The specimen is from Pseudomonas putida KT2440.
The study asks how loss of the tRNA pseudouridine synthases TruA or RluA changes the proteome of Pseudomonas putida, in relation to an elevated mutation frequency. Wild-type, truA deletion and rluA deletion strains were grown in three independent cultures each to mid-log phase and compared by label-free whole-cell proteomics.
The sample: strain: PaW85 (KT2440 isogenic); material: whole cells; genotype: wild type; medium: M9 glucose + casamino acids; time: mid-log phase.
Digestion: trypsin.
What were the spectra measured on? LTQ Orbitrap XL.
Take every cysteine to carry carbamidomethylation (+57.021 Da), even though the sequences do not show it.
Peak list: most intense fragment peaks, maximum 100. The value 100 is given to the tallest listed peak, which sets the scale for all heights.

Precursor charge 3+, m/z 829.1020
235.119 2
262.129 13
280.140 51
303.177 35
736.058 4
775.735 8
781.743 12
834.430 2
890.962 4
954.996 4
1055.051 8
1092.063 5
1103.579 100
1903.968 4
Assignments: 303.177 -> y2, 834.430 -> y16^2, 890.962 -> y17^2, 954.996 -> y18^2, 1055.051 -> y20^2, 1103.579 -> y21^2, 736.058 -> y21^3, 781.743 -> y22^3, 280.140 -> b3, 1092.063 -> b22^2, 262.129 -> b3-H2O, 235.119 -> internal-HP
Rank 1: AAHPSLQLVTPGIRPAGSAQDDQR (0.90)
PTMs: none; Molecular formula: C105H173N35O35; Precursor mass error: +0.3 ppm; Matched intensity: 95%; Backbone bonds with an ion: 7 of 23; Source protein: Orotidine 5'-phosphate decarboxylase (pyrF, Q88LW2); Species: Pseudomonas putida; Measured neutral mass: 2484.284 Da; Order not shown by the fragments: S5-L6, V9-D22, Q23-R24